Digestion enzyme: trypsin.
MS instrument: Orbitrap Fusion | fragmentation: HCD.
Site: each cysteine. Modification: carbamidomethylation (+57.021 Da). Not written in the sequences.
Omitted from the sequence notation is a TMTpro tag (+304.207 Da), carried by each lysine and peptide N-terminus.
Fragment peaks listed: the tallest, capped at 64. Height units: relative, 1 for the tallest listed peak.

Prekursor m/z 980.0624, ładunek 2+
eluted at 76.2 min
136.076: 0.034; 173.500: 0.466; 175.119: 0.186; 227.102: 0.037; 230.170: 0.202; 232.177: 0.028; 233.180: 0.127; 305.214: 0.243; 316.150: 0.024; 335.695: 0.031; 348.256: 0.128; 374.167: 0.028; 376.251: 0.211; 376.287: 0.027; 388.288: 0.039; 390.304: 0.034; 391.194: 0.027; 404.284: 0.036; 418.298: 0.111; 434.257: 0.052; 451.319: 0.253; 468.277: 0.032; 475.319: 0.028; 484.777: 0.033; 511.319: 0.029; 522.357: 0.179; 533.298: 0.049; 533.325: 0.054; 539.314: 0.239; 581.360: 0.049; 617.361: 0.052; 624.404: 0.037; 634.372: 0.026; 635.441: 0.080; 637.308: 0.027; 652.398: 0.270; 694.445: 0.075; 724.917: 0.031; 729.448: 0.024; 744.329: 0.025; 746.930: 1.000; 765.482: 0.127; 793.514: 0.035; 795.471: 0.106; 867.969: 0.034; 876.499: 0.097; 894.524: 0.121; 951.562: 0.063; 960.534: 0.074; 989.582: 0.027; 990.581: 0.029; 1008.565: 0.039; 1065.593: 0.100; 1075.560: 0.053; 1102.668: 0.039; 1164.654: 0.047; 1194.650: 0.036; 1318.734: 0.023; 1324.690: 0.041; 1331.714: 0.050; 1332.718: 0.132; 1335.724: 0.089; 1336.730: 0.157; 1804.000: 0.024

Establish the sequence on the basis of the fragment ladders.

At charge 2+, a precursor m/z of 980.0624 gives a neutral mass of 1958.110 Da.

With water plus a proton (19.018) as the starting point, the y ladder from the C-terminus reads:
y1 451.319: +432.301 = K(+304.21)
y2 522.357: +71.038 = A
y3 635.441: +113.084 = L/I
y4 795.471: +160.030 = C(+57.02)
y(n) 951.562: +156.091 = possibly R, or G + V (order not shown)
y(n) 1194.650: +243.088 = possibly D + Q, or E + N, or G + W (order not shown)
Interval from the last y ion to the full peptide (MH+): 764.47 = an unassigned stretch

b-ion series, N-terminus onward, starting at 1.007 (a proton):
b1 376.251: +375.244 = A with the terminal +304.21
b2 539.314: +163.063 = Y
b3 652.398: +113.084 = L/I
b4 765.482: +113.084 = L/I
b5 894.524: +129.042 = E
b6 1008.565: +114.041 = N
b7 1065.593: +57.028 = G
b8 1164.654: +99.061 = V
b9 1324.690: +160.036 = C(+57.02)
From the last b ion to the whole peptide (MH+, less water): 616.42 = an unassigned stretch

Sequence matched: AYLLENGVCIAK (theoretical mass 1958.116 Da). The steps do not tell L from I, so the letters chosen there are not shown by the ladders.

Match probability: 0.99
What each peak is:
| m/z | ion |
|---|---|
| 136.076 | Imm-Y |
| 305.214 | cleaved tag |
| 348.256 | a1 |
| 376.251 | b1 |
| 451.319 | y1 |
| 511.319 | a2 |
| 522.357 | y2 |
| 539.314 | b2 |
| 624.404 | a3 |
| 635.441 | y3 |
| 652.398 | b3 |
| 765.482 | b4 |
| 795.471 | y4 |
| 894.524 | b5 |
| 951.562 | y6 |
| 1008.565 | b6 |
| 1065.593 | b7 |
| 1164.654 | b8 |
| 1194.650 | y8 |
| 1324.690 | b9 |